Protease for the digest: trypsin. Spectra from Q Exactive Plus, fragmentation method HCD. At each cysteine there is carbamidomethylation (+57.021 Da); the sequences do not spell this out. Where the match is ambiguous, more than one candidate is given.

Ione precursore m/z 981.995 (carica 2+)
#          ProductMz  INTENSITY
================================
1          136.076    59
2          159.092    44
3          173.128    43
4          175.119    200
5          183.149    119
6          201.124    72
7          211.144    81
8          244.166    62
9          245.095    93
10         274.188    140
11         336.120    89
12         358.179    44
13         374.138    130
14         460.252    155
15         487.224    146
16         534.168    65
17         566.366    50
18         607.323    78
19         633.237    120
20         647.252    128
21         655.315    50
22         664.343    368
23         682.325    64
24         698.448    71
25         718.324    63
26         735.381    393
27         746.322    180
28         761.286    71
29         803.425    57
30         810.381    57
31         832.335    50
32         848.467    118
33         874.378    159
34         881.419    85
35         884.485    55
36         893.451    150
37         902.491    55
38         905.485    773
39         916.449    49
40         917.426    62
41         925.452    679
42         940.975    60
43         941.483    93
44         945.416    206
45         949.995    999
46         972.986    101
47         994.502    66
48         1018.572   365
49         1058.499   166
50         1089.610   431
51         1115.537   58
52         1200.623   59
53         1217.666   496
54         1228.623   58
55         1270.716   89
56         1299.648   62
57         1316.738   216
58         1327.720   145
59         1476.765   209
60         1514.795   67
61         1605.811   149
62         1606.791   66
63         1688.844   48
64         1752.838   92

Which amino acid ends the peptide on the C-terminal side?
R, that is, arginine.

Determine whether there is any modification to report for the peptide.
Yes - oxidation on M3.

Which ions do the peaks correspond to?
[(175.119, "y1"), (274.188, "y2"), (460.252, "y4"), (607.323, "y5"), (664.343, "y6"), (735.381, "y7"), (848.467, "y8"), (905.485, "y9"), (1018.572, "y10"), (1089.610, "y11"), (1217.666, "y12"), (1316.738, "y13"), (1476.765, "y14"), (1605.811, "y15"), (1752.838, "y16"), (925.452, "y17++"), (211.144, "b2"), (358.179, "b3"), (487.224, "b4"), (647.252, "b5"), (746.322, "b6"), (874.378, "b7"), (945.416, "b8"), (1058.499, "b9"), (1299.648, "b12"), (1688.844, "y16-CH4SO"), (893.451, "y17-CH4SO++"), (916.449, "y17-H2O++"), (682.325, "b6-CH4SO"), (810.381, "b7-CH4SO"), (881.419, "b8-CH4SO"), (994.502, "b9-CH4SO"), (183.149, "a2"), (718.324, "a6"), (917.426, "a8"), (949.995, "parent-CH4SO++"), (972.986, "parent-H2O++"), (245.095, "int. PM[Oxidation]"), (374.138, "int. PM[Oxidation]E"), (534.168, "int. PM[Oxidation]EC"), (633.237, "int. PM[Oxidation]ECV")]

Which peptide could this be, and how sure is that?
LPM[Oxidation]ECVQALGLAGFGEVR - 0.99

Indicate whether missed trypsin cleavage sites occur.
There are none.

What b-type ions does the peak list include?
b2, b3, b4, b5, b6, b7, b8, b9 and b12.

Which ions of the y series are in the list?
y1, y2, y4, y5, y6, y7, y8, y9, y10, y11, y12, y13, y14, y15, y16 and y17.